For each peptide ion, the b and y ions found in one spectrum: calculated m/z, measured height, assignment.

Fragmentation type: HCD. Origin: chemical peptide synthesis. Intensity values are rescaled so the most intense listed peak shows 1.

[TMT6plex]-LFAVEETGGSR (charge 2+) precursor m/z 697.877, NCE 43
175.119|0.58 "y1" / 262.151|0.07 "y2" / 319.172|0.08 "y3" / 343.254|1.00 "b1" / 376.194|0.20 "y4" / 477.242|0.65 "y5"
490.323|0.68 "b2" / 561.360|0.91 "b3" / 606.284|0.38 "y6" / 660.428|0.53 "b4" / 735.327|0.17 "y7" / 789.471|0.43 "b5"
834.395|0.18 "y8" / 905.432|0.28 "y9" / 918.513|0.20 "b6" / 1019.561|0.03 "b7" / 1052.501|0.44 "y10" / 1076.583|0.02 "b8"
1133.604|0.03 "b9"

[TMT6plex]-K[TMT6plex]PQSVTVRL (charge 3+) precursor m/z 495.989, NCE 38
132.102|0.06 "y1" / 288.203|0.03 "y2" / 294.218|1.00 "b1++" / 342.744|0.04 "b2++" / 387.271|0.04 "y3" / 406.773|0.18 "b3++"
450.289|0.42 "b4++" / 488.319|0.10 "y4" / 499.824|0.37 "b5++" / 550.347|0.68 "b6++" / 587.428|0.20 "b1" / 599.882|0.24 "b7++"
674.420|0.18 "y6" / 802.478|0.08 "y7" / 899.531|0.55 "y8"

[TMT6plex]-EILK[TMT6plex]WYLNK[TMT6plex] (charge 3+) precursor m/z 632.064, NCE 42
359.213|1.00 "b1" / 376.276|0.84 "y1" / 471.823|0.67 "b4++" / 472.297|0.75 "b2" / 490.319|0.68 "y2" / 564.863|0.42 "b5++"
585.381|0.42 "b3" / 603.403|0.86 "y3" / 646.394|0.35 "b6++" / 655.405|0.14 "y6++" / 702.936|0.14 "b7++" / 711.947|0.14 "y7++"
766.466|0.47 "y4" / 768.489|0.21 "y8++" / 942.639|0.16 "b4" / 952.545|0.47 "y5"

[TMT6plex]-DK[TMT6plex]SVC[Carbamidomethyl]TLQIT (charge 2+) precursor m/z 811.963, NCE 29
120.066|0.02 "y1" / 233.150|0.03 "y2" / 345.197|0.05 "b1" / 361.208|0.02 "y3" / 524.797|0.08 "b5++" / 575.321|0.25 "b6++"
631.863|0.38 "b7++" / 639.868|0.01 "y9++" / 695.892|1.00 "b8++" / 752.434|0.23 "b9++" / 888.555|0.01 "b4" / 1149.634|0.01 "b6"
1262.718|0.03 "b7" / 1390.776|0.01 "b8"

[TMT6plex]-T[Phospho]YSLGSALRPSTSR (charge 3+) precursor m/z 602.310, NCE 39
175.119|0.49 "y1" / 262.151|0.04 "y2" / 274.145|0.07 "y5++" / 352.196|0.03 "y6++" / 363.199|0.05 "y3" / 408.738|0.06 "y7++"
411.184|0.10 "b1" / 444.257|0.04 "y8++" / 450.231|0.07 "y4" / 487.773|0.04 "y9++" / 516.283|0.14 "y10++" / 547.283|1.00 "y5"
572.825|0.18 "y11++" / 616.341|0.31 "y12++" / 661.280|0.06 "b3" / 697.873|0.34 "y13++" / 816.469|0.03 "y7" / 831.385|0.03 "b5"